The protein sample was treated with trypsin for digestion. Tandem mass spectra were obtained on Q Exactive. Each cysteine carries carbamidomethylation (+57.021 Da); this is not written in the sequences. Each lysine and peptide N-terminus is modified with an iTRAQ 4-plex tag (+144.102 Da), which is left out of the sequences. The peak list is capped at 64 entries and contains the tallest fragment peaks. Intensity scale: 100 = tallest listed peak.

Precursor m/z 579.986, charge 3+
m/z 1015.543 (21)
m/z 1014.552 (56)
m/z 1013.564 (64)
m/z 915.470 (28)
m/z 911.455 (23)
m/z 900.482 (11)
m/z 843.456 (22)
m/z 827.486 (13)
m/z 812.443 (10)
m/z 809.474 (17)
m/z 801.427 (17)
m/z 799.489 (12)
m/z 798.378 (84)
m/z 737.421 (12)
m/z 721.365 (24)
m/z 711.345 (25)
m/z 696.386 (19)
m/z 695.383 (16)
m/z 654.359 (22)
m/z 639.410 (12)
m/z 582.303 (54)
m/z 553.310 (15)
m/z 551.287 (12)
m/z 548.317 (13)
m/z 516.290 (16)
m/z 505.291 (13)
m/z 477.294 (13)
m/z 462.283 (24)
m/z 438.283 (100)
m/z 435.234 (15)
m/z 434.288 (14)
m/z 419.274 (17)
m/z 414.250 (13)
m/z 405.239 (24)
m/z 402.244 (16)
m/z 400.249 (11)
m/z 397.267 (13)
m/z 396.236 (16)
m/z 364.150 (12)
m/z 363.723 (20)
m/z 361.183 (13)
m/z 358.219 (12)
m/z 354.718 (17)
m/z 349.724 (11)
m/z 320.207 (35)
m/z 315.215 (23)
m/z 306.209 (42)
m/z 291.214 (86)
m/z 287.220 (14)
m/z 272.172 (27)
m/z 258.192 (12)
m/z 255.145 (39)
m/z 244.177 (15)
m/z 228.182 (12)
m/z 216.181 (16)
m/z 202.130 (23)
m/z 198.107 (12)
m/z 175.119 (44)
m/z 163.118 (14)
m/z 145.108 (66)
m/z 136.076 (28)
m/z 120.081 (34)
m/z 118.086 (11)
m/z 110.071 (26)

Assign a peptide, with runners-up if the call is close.
RIPQSTLSEFYPR
Est. probability: 99%

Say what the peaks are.
m/z 798.378: y6
m/z 145.108: tag ion
m/z 582.303: y4
m/z 175.119: y1
m/z 255.145: y2-NH3
m/z 320.207: b4(2+)
m/z 120.081: imm. F
m/z 136.076: imm. Y
m/z 272.172: y2
m/z 711.345: y5
m/z 405.239: b6-H2O(2+)
m/z 911.455: y7
m/z 363.723: b5(2+)
m/z 809.474: b6-H2O
m/z 354.718: b5-H2O(2+)
m/z 435.234: y3
m/z 397.267: b2-NH3
m/z 414.250: b6(2+)
m/z 827.486: b6
m/z 799.489: a6
m/z 639.410: b4
m/z 364.150: int(SEF)

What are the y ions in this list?
y1, y2, y3, y4, y5, y6 and y7.

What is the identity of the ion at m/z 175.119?
The ion y1 gives the peak at m/z 175.119; it corresponds to the last residue (R), charge 1+.

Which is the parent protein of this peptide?
V-type proton ATPase subunit B, brain isoform (Atp6v1b2, P62814), residues 494 to 506.

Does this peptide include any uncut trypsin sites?
No cut occurred after R1, so the count is 1.